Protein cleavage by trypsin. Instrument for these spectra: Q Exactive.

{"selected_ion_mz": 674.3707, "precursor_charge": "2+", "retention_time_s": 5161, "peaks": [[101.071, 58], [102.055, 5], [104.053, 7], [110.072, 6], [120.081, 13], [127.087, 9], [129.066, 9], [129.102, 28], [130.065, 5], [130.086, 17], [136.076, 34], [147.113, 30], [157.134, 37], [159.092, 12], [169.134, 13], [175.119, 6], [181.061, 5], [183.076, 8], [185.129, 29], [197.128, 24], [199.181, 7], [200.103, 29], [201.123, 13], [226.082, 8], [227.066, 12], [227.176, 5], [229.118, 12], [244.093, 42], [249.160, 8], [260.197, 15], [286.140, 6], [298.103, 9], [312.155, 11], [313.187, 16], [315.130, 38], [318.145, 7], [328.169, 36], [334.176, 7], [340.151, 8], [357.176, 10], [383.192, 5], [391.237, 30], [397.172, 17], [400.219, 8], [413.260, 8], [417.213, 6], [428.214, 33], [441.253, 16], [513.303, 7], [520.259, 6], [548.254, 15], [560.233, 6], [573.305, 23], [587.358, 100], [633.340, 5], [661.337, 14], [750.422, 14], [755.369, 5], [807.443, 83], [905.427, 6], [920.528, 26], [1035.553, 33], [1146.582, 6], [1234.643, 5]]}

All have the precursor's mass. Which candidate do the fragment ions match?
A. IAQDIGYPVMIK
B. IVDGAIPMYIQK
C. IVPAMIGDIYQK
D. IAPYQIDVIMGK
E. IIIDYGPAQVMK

(A)

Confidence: 0.99
Labelled peaks:
587.358: y5
807.443: y7
101.071: imm Q
244.093: QD internal
315.130: AQD internal
157.134: a2
328.169: PVM internal
136.076: imm Y
1035.553: y9
428.214: b4
147.113: y1
391.237: y3
200.103: AQ internal
185.129: b2
129.102: y1-H2O
920.528: y8
197.128: PV internal
573.305: y10-H2O^2
130.086: y1-NH3
441.253: PVMI internal
313.187: b3
260.197: y2
750.422: y6
201.123: DI-CO internal
169.134: PV-CO internal
229.118: DI internal
357.176: QDI internal
400.219: a4
334.176: IGY internal
104.053: imm M
318.145: GYP internal
417.213: GYPV internal
286.140: DIG internal
1146.582: y10-NH3
1234.643: y11